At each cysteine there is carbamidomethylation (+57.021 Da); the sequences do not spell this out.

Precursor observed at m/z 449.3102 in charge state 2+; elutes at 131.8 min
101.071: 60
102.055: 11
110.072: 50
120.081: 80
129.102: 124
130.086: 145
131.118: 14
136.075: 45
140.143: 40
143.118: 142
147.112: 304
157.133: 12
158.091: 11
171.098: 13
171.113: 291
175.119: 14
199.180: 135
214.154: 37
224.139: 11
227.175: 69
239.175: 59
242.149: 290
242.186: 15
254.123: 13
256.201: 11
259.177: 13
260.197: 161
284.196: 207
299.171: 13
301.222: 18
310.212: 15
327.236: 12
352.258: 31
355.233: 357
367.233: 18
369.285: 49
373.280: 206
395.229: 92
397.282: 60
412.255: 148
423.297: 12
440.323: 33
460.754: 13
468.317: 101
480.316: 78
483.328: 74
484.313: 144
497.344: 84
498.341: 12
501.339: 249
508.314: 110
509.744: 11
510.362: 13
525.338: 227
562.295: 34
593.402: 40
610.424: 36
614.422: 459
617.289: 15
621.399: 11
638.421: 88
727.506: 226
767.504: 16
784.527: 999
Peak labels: 147.112 (y1+), 260.197 (y2+), 373.280 (y3+), 501.339 (y4+), 614.422 (y5+), 727.506 (y6+), 784.527 (y7+), 171.113 (b2+), 284.196 (b3+), 397.282 (b4+), 525.338 (b5+), 638.421 (b6+), 129.102 (y1-H2O+), 130.086 (y1-NH3+), 242.186 (y2-H2O+), 483.328 (y4-H2O+), 484.313 (y4-NH3+), 767.504 (y7-NH3+), 508.314 (b5-NH3+), 621.399 (b6-NH3+), 143.118 (a2+), 256.201 (a3+), 369.285 (a4+), 497.344 (a5+), 610.424 (a6+), 199.180 (LL-CO internal), 214.154 (LQ-CO internal), 227.175 (LL internal), 242.149 (LQ internal), 355.233 (LLQ internal), 412.255 (GLLQ internal), 468.317 (LLQL internal), 101.071 (imm(Q))
Proposed peptide: LGLLQLIK, near certain, 99%
Mods: none | Precursor mass error: -0.0 ppm | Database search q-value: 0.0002 | Precursor neutral mass: 896.606 Da

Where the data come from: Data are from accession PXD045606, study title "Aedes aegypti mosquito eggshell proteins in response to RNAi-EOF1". Sampled organism(s): Aedes aegypti aegypti. Recorded for this sample: material: eggshell from mature ovarian follicles; extract: 6 M guanidine hydrochloride extraction, gel band; time: 4 days after blood meal. Enzyme: trypsin. Instrument = Q Exactive Plus.